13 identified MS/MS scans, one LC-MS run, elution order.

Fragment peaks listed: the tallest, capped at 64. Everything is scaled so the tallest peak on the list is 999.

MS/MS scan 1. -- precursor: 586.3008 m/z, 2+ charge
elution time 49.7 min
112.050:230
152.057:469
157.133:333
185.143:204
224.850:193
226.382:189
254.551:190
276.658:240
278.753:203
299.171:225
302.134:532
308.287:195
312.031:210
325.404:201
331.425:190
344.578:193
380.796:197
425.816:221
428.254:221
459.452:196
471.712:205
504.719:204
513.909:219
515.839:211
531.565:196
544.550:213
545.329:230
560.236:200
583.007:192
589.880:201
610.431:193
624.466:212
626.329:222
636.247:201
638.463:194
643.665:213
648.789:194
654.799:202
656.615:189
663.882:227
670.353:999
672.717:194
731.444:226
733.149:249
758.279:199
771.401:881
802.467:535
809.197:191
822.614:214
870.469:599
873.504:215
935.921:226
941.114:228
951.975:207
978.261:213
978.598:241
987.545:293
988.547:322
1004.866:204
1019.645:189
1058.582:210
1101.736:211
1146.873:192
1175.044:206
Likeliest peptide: SDVVTPDSVPR
P(correct): 90%
Formula: C49H82N14O19
Protein: Uncharacterized protein (CHLRE_14g614350v5, A8JAP8)
Taxon: Chlamydomonas reinhardtii
Precursor neutral mass: 1170.587 Da
Interpreted peaks: 302.134 b3+ | 670.353 y6+ | 771.401 y7+ | 870.469 y8+

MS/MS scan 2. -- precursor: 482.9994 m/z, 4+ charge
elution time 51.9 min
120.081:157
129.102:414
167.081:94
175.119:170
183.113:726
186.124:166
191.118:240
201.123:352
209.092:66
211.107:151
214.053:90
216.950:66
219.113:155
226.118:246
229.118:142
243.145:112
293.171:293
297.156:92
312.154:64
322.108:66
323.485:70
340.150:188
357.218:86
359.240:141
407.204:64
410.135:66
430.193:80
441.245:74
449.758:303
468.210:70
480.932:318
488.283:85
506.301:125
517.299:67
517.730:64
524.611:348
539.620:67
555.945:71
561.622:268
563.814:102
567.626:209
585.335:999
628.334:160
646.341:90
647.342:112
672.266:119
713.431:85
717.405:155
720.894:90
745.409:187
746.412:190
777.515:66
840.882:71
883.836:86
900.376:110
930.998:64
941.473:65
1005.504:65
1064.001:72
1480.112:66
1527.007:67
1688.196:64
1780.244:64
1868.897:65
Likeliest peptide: EVEMGKEDLANKPEAIR
P(correct): 99%
Formula: C81H137N23O29S
Precursor neutral mass: 1927.968 Da
Interpreted peaks: 175.119 y1+ | 186.124 internal-GK | 201.123 a2+ | 211.107 b2-H2O+ | 229.118 b2+ | 243.145 internal-NK | 293.171 y5++ | 340.150 b3-H2O+ | 357.218 y6++ | 359.240 y3+ | 430.193 internal-GKED | 441.245 y8-NH3++ | 449.758 y8++ | 480.932 y13+++ | 488.283 y4+ | 506.301 y9++ | 524.611 y14+++ | 563.814 y10++ | 567.626 y15+++ | 585.335 y5+ | 628.334 y11++ | 713.431 y6+ | 720.894 y13++ | 900.376 b8-H2O+

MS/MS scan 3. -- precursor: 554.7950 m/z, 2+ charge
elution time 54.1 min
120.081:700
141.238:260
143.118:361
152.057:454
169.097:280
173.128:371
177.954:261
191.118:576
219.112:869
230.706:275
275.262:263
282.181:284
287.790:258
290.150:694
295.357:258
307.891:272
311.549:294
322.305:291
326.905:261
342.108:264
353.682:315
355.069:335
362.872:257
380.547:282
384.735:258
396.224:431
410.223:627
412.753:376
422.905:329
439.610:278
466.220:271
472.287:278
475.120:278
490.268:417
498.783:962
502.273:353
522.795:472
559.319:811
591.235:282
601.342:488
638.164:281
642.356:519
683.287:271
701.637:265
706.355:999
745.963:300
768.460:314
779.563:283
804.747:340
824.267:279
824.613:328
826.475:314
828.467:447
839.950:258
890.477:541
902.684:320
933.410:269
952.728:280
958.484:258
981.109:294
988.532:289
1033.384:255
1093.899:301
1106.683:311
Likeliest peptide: FAALM(ox)GAAAAAK
P(correct): 90%
Formula: C49H81N13O14S
Protein: MI domain-containing protein (CHLRE_09g415800v5, A0A2K3DG12)
Taxon: Chlamydomonas reinhardtii
Precursor neutral mass: 1107.575 Da
Interpreted peaks: 120.081 imm. F | 191.118 a2+ | 219.112 b2+ | 290.150 b3+ | 353.682 y8++ | 410.223 y9++ | 522.795 prec-CH4SO++ | 559.319 y7+ | 642.356 y8-CH4SO+ | 706.355 y8+ | 826.475 y10-CH4SO+ | 890.477 y10+

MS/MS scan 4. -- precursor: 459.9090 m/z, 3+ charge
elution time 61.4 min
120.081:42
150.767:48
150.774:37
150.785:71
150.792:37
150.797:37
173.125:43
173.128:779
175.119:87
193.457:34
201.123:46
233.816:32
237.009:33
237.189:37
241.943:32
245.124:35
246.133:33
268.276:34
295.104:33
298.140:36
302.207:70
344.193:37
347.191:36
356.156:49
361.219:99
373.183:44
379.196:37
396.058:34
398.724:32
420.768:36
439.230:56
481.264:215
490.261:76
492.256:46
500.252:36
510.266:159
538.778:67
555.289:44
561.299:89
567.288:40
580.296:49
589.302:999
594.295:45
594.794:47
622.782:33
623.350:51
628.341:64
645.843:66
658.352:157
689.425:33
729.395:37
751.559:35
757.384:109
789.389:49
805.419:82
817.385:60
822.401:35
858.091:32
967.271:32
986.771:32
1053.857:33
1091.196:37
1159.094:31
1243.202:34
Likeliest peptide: SLTDRFPAEVSR
P(correct): 99%
Formula: C59H96N18O20
Protein: Importin N-terminal domain-containing protein (CHLRE_16g685901v5, A0A2K3CUQ9)
Taxon: Chlamydomonas reinhardtii
Precursor neutral mass: 1376.705 Da
Interpreted peaks: 120.081 imm. F | 173.128 a2+ | 175.119 y1+ | 201.123 b2+ | 245.124 y2-NH3+ | 298.140 internal-PAE | 344.193 y3-NH3+ | 361.219 y3+ | 373.183 internal-TDR | 481.264 y8++ | 490.261 y4+ | 500.252 b9-H2O++ | 538.778 y9++ | 555.289 b5-H2O+ | 561.299 y5+ | 580.296 y10-H2O++ | 589.302 y10++ | 645.843 y11++ | 658.352 y6+ | 805.419 y7+

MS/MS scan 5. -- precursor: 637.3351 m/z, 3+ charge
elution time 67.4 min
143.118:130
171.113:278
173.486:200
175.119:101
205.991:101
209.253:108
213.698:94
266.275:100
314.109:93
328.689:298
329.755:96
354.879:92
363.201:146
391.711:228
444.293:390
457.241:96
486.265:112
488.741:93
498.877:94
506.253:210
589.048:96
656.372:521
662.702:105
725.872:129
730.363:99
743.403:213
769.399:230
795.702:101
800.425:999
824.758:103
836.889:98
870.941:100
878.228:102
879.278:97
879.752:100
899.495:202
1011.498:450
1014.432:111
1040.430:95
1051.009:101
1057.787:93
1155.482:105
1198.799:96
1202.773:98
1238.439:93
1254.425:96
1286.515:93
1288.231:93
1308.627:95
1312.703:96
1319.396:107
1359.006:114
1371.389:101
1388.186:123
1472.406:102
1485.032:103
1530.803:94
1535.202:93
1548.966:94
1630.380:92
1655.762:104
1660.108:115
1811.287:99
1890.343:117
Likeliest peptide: VAAAFHATGGQVGSPDGVLR
P(correct): 90%
Formula: C83H132N26O26
Protein: SnoaL-like domain-containing protein (CHLRE_11g478100v5, A8J728)
Taxon: Chlamydomonas reinhardtii
Precursor neutral mass: 1908.983 Da
Interpreted peaks: 143.118 a2+ | 171.113 b2+ | 175.119 y1+ | 328.689 y6++ | 363.201 y7-H2O++ | 391.711 y8-H2O++ | 444.293 y4+ | 506.253 b11++ | 656.372 y6+ | 725.872 y15++ | 743.403 y7+ | 769.399 b8+ | 800.425 y8+ | 899.495 y9+ | 1011.498 b11+

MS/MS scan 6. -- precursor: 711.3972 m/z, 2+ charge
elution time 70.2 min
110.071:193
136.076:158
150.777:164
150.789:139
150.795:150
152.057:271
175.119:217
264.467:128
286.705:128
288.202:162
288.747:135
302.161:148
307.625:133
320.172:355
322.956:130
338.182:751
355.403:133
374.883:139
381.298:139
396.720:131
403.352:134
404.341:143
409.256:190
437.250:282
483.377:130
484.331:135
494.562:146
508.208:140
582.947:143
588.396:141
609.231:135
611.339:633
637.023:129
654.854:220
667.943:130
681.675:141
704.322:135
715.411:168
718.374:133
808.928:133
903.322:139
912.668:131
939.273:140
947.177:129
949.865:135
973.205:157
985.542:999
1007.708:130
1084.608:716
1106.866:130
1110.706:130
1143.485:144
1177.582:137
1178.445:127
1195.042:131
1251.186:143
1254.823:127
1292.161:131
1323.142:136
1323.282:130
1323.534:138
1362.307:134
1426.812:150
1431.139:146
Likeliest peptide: LSHVGNVNLAELR
P(correct): 99%
Formula: C61H104N20O19
Protein: Uncharacterized protein (CHLRE_02g142206v5, A0A2K3E4D4)
Taxon: Chlamydomonas reinhardtii
Precursor neutral mass: 1420.780 Da
Interpreted peaks: 110.071 imm. H | 175.119 y1+ | 288.202 y2+ | 320.172 b3-H2O+ | 338.182 b3+ | 409.256 a4+ | 437.250 b4+ | 611.339 y11++ | 654.854 y12++ | 715.411 y6+ | 985.542 y9+ | 1084.608 y10+

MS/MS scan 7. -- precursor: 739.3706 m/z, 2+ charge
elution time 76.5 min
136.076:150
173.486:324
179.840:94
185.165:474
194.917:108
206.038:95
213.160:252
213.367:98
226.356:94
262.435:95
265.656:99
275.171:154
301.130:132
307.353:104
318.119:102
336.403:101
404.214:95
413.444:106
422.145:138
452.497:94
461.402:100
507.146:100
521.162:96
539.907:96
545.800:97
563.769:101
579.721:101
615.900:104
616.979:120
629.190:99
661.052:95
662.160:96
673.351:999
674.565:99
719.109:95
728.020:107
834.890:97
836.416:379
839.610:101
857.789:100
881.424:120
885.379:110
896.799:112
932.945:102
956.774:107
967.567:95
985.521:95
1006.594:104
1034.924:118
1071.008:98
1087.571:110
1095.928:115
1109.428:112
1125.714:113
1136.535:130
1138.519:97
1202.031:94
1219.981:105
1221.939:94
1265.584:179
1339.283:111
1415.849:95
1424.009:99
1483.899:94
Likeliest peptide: VLENWYPTAEAGK
P(correct): 99%
Formula: C68H100N16O21
Protein: TPM domain-containing protein (CHLRE_03g182150v5, A8JH60)
Taxon: Chlamydomonas reinhardtii
Precursor neutral mass: 1476.727 Da
Interpreted peaks: 136.076 imm. Y | 185.165 a2+ | 213.160 b2+ | 275.171 y3+ | 404.214 y4+ | 673.351 y7+ | 836.416 y8+ | 1136.535 y10+ | 1265.584 y11+

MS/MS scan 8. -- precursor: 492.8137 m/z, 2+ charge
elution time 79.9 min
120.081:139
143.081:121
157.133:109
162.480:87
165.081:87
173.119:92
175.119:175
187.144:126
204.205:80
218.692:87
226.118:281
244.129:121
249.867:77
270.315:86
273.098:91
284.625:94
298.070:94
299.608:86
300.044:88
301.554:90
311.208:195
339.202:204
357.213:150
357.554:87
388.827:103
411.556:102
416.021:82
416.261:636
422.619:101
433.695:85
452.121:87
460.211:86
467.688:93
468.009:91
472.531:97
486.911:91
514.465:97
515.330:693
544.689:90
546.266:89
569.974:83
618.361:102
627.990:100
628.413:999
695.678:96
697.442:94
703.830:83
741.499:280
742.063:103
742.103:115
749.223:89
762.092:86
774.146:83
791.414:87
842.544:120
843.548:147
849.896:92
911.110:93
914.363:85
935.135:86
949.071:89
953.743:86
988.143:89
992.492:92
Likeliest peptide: AATILVGALR
P(correct): 99%
Formula: C44H81N13O12
Protein: Uncharacterized protein (CHLRE_06g258700v5, A0A2K3DMK8)
Taxon: Chlamydomonas reinhardtii
Precursor neutral mass: 983.613 Da
Interpreted peaks: 143.081 b2+ | 175.119 y1+ | 226.118 b3-H2O+ | 244.129 b3+ | 339.202 b4-H2O+ | 357.213 b4+ | 416.261 y4+ | 515.330 y5+ | 628.413 y6+ | 741.499 y7+ | 842.544 y8+

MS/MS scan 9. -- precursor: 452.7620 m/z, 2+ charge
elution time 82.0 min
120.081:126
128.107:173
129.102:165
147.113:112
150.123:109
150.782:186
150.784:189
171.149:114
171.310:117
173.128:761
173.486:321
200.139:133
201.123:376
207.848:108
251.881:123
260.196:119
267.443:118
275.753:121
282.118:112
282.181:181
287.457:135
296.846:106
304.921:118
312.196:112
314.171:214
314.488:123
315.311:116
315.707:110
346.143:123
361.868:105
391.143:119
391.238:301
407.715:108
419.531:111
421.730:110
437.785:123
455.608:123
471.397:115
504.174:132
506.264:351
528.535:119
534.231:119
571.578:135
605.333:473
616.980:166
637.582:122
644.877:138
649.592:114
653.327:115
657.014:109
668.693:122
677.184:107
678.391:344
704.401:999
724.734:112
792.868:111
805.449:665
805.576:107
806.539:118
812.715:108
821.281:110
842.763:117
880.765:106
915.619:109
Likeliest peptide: VTVVDMLK
P(correct): 99%
Formula: C40H73N9O12S
Protein: valine--tRNA ligase (CHLRE_12g537100v5, A0A2K3D577)
Taxon: Chlamydomonas reinhardtii
Precursor neutral mass: 903.509 Da
Interpreted peaks: 129.102 y1-H2O+ | 147.113 y1+ | 173.128 a2+ | 201.123 b2+ | 260.196 y2+ | 282.181 b3-H2O+ | 314.171 internal-VVD | 346.143 internal-VDM | 391.238 y3+ | 506.264 y4+ | 605.333 y5+ | 704.401 y6+ | 805.449 y7+

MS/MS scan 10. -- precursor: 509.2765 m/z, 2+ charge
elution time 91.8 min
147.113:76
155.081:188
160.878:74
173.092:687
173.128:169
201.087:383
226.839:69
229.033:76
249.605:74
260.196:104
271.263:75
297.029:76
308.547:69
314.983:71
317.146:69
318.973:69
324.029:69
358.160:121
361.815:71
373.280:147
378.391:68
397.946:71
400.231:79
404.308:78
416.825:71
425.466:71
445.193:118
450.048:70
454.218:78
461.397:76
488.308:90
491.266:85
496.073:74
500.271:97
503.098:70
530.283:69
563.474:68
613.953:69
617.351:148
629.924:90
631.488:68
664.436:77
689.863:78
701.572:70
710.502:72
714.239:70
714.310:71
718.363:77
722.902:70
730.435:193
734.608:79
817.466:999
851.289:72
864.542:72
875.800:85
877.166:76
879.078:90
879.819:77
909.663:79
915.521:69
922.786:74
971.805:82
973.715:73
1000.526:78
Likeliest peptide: AESLEDLLK
P(correct): 99%
Formula: C44H76N10O17
Protein: Phosphoglycerate dehydrogenase (CHLRE_07g344400v5, A0A2K3DKV5)
Taxon: Chlamydomonas reinhardtii
Precursor neutral mass: 1016.538 Da
Interpreted peaks: 147.113 y1+ | 173.092 a2+ | 201.087 b2+ | 260.196 y2+ | 358.160 internal-LED | 373.280 y3+ | 400.231 y7-H2O++ | 445.193 internal-SLED | 488.308 y4+ | 500.271 prec-H2O++ | 617.351 y5+ | 730.435 y6+ | 817.466 y7+

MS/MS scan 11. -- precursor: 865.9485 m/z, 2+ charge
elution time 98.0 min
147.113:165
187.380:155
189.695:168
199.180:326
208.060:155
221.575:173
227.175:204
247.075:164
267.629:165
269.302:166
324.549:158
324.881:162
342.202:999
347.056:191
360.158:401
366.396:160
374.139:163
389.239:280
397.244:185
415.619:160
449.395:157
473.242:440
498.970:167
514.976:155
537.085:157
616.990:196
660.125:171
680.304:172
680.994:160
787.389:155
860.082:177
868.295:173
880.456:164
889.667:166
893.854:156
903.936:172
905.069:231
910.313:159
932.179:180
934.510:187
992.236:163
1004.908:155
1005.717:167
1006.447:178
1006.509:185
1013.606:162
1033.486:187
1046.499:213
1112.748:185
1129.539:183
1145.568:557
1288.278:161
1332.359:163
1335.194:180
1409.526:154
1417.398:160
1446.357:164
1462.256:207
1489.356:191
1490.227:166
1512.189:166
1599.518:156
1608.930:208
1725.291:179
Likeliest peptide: LIDMIVEQDDAVLEK
P(correct): 99%
Formula: C75H127N17O27S
Protein: Elongation factor G, chloroplastic (CHLRE_02g076250v5, A0A2K3E076)
Taxon: Chlamydomonas reinhardtii
Precursor neutral mass: 1729.882 Da
Interpreted peaks: 147.113 y1+ | 199.180 a2+ | 227.175 b2+ | 342.202 b3+ | 360.158 internal-IDM | 389.239 y3+ | 473.242 b4+ | 1046.499 y9+ | 1145.568 y10+

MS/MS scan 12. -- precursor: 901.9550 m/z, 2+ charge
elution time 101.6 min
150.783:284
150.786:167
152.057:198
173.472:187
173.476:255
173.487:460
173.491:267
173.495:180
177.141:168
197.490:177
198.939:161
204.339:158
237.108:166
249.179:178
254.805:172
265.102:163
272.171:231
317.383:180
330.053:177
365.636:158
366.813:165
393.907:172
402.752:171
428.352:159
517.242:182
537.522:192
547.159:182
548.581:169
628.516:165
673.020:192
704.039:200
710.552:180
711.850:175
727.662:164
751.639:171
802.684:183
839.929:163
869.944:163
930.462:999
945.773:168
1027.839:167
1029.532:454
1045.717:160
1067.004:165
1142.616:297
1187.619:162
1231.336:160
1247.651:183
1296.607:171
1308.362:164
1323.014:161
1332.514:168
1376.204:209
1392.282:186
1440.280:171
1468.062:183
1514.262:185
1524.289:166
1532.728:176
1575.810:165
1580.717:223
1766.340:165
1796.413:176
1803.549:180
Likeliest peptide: DLGNNFLVSASNLGEPR
P(correct): 90%
Formula: C77H123N23O27
Protein: NEDD8-activating enzyme E1 regulatory subunit (CHLRE_01g002350v5, A0A2K3E4R9)
Taxon: Chlamydomonas reinhardtii
Precursor neutral mass: 1801.895 Da
Interpreted peaks: 272.171 y2+ | 930.462 y9+ | 1029.532 y10+ | 1142.616 y11+

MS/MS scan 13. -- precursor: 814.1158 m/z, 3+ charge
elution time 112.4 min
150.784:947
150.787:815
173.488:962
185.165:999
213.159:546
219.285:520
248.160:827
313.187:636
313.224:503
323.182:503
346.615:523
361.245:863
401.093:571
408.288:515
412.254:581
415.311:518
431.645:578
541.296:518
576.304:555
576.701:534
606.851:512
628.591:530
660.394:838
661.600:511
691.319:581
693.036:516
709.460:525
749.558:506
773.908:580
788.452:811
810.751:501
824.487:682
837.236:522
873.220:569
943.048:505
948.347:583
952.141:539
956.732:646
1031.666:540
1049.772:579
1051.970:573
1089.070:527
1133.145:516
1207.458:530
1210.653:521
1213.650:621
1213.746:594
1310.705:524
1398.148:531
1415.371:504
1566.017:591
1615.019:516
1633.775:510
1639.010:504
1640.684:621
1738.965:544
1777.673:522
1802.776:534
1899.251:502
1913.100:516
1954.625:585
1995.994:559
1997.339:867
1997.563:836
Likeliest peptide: VLAGALLADADLSNTNLQEAVLTK
P(correct): 90%
Formula: C106H182N28O37
Protein: Thylakoid lumenal 17.4 kDa protein, chloroplastic (CHLRE_09g404000v5, A0A2K3DCL9)
Taxon: Chlamydomonas reinhardtii
Precursor neutral mass: 2439.326 Da
Interpreted peaks: 185.165 a2+ | 213.159 b2+ | 248.160 y2+ | 313.187 internal-LAGA | 361.245 y3+ | 412.254 b5+ | 660.394 y6+ | 709.460 b8+ | 788.452 y7+ | 824.487 b9+ | 1213.650 y11-NH3+

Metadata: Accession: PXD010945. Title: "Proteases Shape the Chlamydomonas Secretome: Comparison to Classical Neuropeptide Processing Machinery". Organism of origin: Chlamydomonas reinhardtii. Sample details: material: soluble secretome of mating gametes; extract: SDS-PAGE gel slice, tryptic digest. The protease used was trypsin. These spectra were measured on Orbitrap Fusion.